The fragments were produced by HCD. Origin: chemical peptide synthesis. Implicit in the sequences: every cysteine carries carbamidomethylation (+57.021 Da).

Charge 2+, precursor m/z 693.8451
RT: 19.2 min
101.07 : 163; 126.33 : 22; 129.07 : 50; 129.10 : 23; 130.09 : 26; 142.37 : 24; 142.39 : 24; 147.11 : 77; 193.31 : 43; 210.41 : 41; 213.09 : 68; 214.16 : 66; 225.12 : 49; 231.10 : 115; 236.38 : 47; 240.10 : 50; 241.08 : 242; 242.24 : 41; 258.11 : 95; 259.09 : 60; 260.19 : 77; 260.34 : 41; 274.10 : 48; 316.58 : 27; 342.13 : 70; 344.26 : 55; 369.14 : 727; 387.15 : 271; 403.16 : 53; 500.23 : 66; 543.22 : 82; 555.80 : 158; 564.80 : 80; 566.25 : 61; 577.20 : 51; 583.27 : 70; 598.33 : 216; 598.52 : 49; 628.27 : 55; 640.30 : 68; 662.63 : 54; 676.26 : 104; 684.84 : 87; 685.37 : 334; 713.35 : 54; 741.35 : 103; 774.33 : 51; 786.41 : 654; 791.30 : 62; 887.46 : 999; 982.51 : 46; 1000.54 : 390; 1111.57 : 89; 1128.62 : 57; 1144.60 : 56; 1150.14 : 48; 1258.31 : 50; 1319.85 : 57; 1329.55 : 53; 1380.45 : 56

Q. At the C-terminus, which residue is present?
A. Lysine, K.

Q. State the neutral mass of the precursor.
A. Subtract 1.00728 from the m/z and multiply the result by 2: 1385.676 Da.

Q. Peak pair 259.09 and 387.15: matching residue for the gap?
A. The peaks are 128.06 apart, matching glutamine (Q) with residue mass 128.06.

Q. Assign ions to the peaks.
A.
imm Q: 101.07
y1-H2O: 129.10
y1-NH3: 130.09
y1: 147.11
a2: 231.10
internal-EQ-H2O: 240.10
b2-H2O: 241.08
internal-EQ: 258.11
b2: 259.09
y2: 260.19
b3-H2O: 369.14
b3: 387.15
b4: 500.23
y11-H2O^2: 555.80
y11^2: 564.80
b5-H2O: 583.27
y6: 598.33
prec-H2O^2: 684.84
y7: 685.37
y8: 786.41
y9: 887.46
y10: 1000.54
y11-NH3: 1111.57
y11: 1128.62

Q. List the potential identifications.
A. EEQLTTSGSGHIK
Reliability: very high

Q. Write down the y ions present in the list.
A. y1, y2, y6, y7, y8, y9, y10 and y11.